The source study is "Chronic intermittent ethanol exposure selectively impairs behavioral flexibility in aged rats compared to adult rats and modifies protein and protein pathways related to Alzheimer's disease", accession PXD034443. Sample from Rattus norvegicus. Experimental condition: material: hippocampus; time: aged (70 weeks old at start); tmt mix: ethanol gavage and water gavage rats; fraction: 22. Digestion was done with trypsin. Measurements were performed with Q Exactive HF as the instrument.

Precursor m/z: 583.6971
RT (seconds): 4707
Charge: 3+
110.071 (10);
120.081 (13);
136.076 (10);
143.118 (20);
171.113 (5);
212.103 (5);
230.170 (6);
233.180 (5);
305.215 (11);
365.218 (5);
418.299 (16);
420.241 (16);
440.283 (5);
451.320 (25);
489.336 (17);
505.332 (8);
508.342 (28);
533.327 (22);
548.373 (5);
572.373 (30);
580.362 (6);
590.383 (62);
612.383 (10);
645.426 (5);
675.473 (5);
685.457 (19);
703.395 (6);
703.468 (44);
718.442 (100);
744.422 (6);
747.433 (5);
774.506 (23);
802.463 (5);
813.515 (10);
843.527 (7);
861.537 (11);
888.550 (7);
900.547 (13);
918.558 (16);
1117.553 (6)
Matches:
  [TMTpro]-IATLASGLE[Dehydrated]VGK[TMTpro]: 0.90
Mods: a TMTpro tag on the N-terminus, dehydration on E9 and a TMTpro tag on K12
Calculated mass: 1748.0693 Da
Precursor mass error: +0.1 ppm
Explained intensity: 75%
Organism: Rattus norvegicus
Observed mass: 1748.069 Da
Residues the ladder does not order: E9-V10
Marked peaks:
  451.32 y1
  508.34 y2
  718.44 y4
  888.55 y6
  418.30 b1
  489.34 b2
  590.38 b3
  703.47 b4
  774.51 b5
  861.54 b6
  918.56 b7
  813.52 y5-H2O
  572.37 b3-H2O
  685.46 b4-H2O
  843.53 b6-H2O
  900.55 b7-H2O
  675.47 a4
  143.12 int(GL-CO)
  171.11 int(GL)
  305.22 tag ion